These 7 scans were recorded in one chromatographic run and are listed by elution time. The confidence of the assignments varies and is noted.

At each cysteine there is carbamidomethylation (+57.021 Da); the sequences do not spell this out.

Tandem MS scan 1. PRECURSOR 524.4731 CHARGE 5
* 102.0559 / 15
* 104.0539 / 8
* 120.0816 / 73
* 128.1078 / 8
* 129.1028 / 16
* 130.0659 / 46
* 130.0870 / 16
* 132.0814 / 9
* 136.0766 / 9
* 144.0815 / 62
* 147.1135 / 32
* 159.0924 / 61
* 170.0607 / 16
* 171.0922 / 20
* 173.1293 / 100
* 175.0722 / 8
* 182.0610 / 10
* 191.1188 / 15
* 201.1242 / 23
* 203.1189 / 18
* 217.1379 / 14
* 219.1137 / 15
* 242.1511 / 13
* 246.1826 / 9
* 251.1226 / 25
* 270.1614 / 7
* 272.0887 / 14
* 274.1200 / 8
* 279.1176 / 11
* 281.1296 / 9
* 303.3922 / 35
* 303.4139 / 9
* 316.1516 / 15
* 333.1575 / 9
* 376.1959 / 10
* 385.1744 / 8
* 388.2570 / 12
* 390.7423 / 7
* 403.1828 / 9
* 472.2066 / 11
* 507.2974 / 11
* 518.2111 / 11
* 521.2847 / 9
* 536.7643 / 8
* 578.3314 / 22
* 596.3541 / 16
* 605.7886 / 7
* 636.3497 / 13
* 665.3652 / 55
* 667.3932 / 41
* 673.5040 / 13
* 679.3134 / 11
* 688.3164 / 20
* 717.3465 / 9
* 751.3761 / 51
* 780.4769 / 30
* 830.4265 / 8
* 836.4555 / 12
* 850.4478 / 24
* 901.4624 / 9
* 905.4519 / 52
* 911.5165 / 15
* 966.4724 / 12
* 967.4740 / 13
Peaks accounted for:
147.1135	y1
388.2570	y4
596.3541	y6
667.3932	y7
780.4769	y8
390.7423	y8^2
911.5165	y9
242.1511	b2
536.7643	b10^2
688.3164	b13^2
129.1028	y1-18
130.0870	y1-17
521.2847	y10-17^2
679.3134	b13-18^2
102.0559	Imm-E
104.0539	Imm-M
120.0816	Imm-F
Interpretation: LQDGGHHIVDSSELAFMLAAHGAIK isolated at M+1 (probable, 90%)
Calculated monoisotopic mass: 2616.3119 Da
Matched intensity: 27%
Order taken from the database: L1-Q2, D3-D10, S11-E13, L14-F16, A20-H21, G22-I24

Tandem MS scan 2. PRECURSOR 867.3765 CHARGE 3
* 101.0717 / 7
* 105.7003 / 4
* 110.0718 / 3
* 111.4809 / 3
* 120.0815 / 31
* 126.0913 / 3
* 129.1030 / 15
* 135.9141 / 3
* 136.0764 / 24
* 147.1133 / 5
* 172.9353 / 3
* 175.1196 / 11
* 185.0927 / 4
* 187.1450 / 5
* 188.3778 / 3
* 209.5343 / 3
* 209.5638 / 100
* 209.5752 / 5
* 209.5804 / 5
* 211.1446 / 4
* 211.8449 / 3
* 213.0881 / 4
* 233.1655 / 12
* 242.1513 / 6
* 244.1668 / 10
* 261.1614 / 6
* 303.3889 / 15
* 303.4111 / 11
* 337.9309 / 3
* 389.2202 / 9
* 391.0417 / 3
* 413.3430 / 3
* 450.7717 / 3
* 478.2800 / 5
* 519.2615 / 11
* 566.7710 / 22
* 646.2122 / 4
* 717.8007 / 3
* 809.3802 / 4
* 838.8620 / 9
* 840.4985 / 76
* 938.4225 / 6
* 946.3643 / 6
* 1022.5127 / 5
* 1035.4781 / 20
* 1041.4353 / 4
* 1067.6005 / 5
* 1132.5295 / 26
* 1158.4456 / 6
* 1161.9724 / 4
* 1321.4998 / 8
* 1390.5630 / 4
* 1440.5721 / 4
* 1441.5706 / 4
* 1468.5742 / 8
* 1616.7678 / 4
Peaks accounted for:
175.1196	y1
478.2800	y4
809.3802	y7
938.4225	y8
1035.4781	y9
1132.5295	y10
566.7710	y10^2
838.8620	y14^2
261.1614	b2
389.2202	b3
1158.4456	b10
1321.4998	b11
1468.5742	b12
1161.9724	y20-17^2
233.1655	a2
1440.5721	a12
101.0717	Imm-Q
120.0815	Imm-F
136.0764	Imm-Y
1441.5706	a12+i
Interpretation: FLQMSSDDPDYFPPESDEFGVR + a sodium ion in place of a proton (+21.982 Da) (site open) (probable, 90%)

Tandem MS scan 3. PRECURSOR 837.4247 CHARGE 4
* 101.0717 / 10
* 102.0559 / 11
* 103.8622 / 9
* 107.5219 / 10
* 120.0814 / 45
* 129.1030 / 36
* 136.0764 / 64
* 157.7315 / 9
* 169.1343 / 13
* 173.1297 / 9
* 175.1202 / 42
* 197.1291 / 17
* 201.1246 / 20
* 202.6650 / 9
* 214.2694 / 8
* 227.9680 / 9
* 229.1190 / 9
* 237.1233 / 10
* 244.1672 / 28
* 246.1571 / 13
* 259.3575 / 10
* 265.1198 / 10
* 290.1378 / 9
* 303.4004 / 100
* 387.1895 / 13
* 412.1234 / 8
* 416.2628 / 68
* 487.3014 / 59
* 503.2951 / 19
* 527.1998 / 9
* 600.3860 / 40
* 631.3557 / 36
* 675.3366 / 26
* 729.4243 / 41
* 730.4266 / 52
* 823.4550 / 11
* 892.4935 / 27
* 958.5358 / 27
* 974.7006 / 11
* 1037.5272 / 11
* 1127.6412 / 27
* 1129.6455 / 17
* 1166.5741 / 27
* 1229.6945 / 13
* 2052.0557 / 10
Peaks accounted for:
175.1202	y1
246.1571	y2
416.2628	y4
487.3014	y5
600.3860	y6
729.4243	y7
892.4935	y8
1127.6412	b11
169.1343	internal PV-28
173.1297	internal VT-28
197.1291	internal PV
201.1246	internal VT
237.1233	internal TY-28
265.1198	internal TY
101.0717	Imm-Q
102.0559	Imm-E
120.0814	Imm-F
136.0764	Imm-Y
730.4266	y7+i
Interpretation: TKKDNVAGVTLPVFESYQDGSDTYELAGLAR isolated at M+2 (favoured, 65%); or TKKDNVAGVTLPVFESYQ[Deamidated]DGSDTYELAGLAR isolated at M+1 (outside chance, 20%)
A deamidated peptide is hard to tell from a heavier isotope of the unmodified one.

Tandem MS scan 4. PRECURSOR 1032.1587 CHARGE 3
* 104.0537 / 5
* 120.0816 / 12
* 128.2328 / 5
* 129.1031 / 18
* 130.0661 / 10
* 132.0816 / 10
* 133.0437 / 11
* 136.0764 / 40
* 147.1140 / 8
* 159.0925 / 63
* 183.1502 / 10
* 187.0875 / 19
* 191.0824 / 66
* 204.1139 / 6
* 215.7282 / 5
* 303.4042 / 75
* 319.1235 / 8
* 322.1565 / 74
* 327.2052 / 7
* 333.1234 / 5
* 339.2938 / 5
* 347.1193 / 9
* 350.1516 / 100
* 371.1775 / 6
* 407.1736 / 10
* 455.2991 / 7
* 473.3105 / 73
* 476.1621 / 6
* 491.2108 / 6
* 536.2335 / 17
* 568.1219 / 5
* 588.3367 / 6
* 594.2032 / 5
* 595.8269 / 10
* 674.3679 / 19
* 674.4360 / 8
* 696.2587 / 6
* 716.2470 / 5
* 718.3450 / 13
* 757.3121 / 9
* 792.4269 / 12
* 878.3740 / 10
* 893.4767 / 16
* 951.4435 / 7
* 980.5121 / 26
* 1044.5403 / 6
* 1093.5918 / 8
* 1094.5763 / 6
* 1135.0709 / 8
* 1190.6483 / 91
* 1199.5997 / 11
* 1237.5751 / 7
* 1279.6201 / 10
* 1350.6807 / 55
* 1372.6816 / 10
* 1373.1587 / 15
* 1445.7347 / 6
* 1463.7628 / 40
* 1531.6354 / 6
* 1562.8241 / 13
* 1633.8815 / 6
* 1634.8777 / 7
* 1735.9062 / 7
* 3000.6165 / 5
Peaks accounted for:
147.1140	y1
473.3105	y4
588.3367	y5
792.4269	y7
893.4767	y8
980.5121	y9
1093.5918	y10
1190.6483	y11
595.8269	y11^2
1350.6807	y12
1463.7628	y13
1562.8241	y14
1633.8815	y15
1135.0709	y22^2
1199.5997	y23^2
1279.6201	y24^2
350.1516	b2
536.2335	b3
696.2587	b4
1531.6354	b13
129.1031	y1-18
455.2991	y4-18
1445.7347	y13-18
322.1565	a2
319.1235	internal WC-28
327.2052	internal PTK
347.1193	internal WC
371.1775	internal LCP
476.1621	internal WCE
120.0816	Imm-F
133.0437	Imm-C(cam)
136.0764	Imm-Y
159.0925	Imm-W
1634.8777	y15+i
Interpretation: YWWCESSTSTATAVLCPLSTGFDPTKK isolated at M+1 (secure, 99%)
Calculated monoisotopic mass: 3092.4260 Da
Matched intensity: 68%
Order taken from the database: Y1-W2, S6-T12, G21-F22, P24-K26

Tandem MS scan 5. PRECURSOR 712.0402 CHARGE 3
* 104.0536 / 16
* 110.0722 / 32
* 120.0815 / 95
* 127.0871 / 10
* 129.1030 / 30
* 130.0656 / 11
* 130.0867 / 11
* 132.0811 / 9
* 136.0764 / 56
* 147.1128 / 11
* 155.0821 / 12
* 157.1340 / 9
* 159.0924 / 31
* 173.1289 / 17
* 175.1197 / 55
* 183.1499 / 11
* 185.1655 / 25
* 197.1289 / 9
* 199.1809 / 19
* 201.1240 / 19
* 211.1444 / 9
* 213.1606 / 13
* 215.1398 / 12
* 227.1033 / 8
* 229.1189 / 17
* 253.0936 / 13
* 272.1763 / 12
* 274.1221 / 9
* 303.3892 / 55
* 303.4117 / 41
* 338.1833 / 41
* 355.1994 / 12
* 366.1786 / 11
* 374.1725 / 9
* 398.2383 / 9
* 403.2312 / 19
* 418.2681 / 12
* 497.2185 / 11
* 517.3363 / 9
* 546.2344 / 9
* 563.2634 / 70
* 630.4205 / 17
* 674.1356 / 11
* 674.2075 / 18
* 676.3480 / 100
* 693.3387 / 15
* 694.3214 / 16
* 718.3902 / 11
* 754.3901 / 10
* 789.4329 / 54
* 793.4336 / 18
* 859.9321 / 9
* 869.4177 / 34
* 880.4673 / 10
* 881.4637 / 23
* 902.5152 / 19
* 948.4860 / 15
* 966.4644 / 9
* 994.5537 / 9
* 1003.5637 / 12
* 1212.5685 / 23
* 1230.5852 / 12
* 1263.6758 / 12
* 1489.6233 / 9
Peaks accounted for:
175.1197	y1
403.2312	y3
563.2634	y4
676.3480	y5
789.4329	y6
902.5152	y7
1003.5637	y8
1263.6758	y10
754.3901	b7
869.4177	b8
966.4644	b9
1230.5852	b11
546.2344	y4-17
355.1994	b4-18
1212.5685	b11-18
197.1289	internal TL-18
201.1240	internal LD-28
215.1398	internal TL
229.1189	internal LD
253.0936	internal HD
274.1221	internal IC
366.1786	internal LHD
497.2185	internal MLHD
104.0536	Imm-M
110.0722	Imm-H
136.0764	Imm-Y
Interpretation: ASTLMLHDPYTLIICLDR isolated at M+2 (secure, 99%)
Calculated monoisotopic mass: 2131.0806 Da
Matched intensity: 48%
Order taken from the database: A1-H7, L16-D17

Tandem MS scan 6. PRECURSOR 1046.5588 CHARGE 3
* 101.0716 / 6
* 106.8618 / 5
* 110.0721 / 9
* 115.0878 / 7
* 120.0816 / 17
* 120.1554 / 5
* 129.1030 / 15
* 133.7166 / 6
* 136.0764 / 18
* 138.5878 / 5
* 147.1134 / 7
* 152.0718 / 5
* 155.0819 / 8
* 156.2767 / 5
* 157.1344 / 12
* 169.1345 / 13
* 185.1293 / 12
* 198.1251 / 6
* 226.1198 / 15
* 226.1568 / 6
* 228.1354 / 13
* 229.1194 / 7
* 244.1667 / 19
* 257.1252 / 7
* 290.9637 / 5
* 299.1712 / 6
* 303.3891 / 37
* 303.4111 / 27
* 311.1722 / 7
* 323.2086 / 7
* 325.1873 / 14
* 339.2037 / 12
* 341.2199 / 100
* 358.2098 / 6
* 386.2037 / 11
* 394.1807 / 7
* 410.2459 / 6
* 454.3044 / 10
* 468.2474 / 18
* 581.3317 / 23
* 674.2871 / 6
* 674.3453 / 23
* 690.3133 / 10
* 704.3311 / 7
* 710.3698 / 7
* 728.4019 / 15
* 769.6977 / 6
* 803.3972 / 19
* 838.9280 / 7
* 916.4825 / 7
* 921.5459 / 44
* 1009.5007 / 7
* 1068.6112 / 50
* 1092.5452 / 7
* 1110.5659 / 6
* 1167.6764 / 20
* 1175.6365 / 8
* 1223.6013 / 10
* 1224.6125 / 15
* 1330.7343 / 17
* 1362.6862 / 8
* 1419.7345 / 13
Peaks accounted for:
147.1134	y1
244.1667	y2
341.2199	y3
454.3044	y4
921.5459	y8
1068.6112	y9
1167.6764	y10
1330.7343	y11
185.1293	b2
299.1712	b3
386.2037	b4
1223.6013	b11
1419.7345	b13
710.3698	b13^2
129.1030	y1-18
226.1568	y2-18
323.2086	y3-18
1092.5452	b10-17
157.1344	a2
358.2098	a4
198.1251	internal PQ-28
226.1198	internal PQ
228.1354	internal LN
257.1252	internal QGA
311.1722	internal VNP
325.1873	internal PVQ
339.2037	internal PQI
394.1807	internal MYV
468.2474	internal PQIE
581.3317	internal PQIEI
101.0716	Imm-Q
120.0816	Imm-F
136.0764	Imm-Y
1224.6125	b11+i
Interpretation: ALNSFEGYKVNPVQGAMYVFPQIEIPPK isolated at M+1 (favoured, 75%); or ALNSFEGYKVNPVQ[Deamidated]GAMYVFPQIEIPPK (outside chance, 15%)
A deamidated peptide is hard to tell from a heavier isotope of the unmodified one.

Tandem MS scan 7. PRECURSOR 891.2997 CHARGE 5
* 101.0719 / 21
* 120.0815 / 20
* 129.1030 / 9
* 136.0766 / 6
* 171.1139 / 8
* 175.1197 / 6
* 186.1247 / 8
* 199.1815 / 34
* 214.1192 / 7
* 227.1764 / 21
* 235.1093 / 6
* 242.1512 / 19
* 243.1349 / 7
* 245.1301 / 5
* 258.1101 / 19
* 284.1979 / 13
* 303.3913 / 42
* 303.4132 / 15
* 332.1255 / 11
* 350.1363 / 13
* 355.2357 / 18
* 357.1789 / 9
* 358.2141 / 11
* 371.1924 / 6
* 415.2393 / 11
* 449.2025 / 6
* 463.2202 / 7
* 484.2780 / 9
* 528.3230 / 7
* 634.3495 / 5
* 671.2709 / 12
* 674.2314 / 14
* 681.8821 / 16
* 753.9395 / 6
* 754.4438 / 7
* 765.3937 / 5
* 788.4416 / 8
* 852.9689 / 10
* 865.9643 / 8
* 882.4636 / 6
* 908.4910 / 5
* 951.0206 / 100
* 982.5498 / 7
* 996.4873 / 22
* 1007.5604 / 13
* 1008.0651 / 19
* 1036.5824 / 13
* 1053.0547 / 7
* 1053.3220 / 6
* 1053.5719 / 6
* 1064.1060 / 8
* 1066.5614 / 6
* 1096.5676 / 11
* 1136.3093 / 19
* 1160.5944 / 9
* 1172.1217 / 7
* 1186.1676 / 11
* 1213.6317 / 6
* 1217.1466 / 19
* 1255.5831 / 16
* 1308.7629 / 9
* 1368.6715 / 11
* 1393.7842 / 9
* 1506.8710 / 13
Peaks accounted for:
175.1197	y1
681.8821	y13^2
788.4416	y15^2
951.0206	y18^2
634.3495	y18^3
1007.5604	y19^2
1064.1060	y20^2
1186.1676	y22^2
1136.3093	y31^3
227.1764	b2
355.2357	b3
484.2780	b4
982.5498	y10-17
199.1815	a2
332.1255	internal DSF-18
350.1363	internal DSF
357.1789	internal QEV
358.2141	internal FIP
371.1924	internal LQE
449.2025	internal VDSF
463.2202	internal DSFI
101.0719	Imm-Q
120.0815	Imm-F
136.0766	Imm-Y
1008.0651	y19^2+i
Interpretation: LLQEVDSFIPTPVRELDKPFLLPVENVYSIPGRGTVVTGR isolated at M+1 (probable, 90%)
Calculated monoisotopic mass: 4450.4264 Da
Matched intensity: 49%
Order taken from the database: V5-I9, P10-K18, P19-F20, P23-E25, N26-V27, Y28-G39

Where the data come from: Organism(s): Drosophila melanogaster. Digestion protease: trypsin. MS2 fragmentation method: HCD.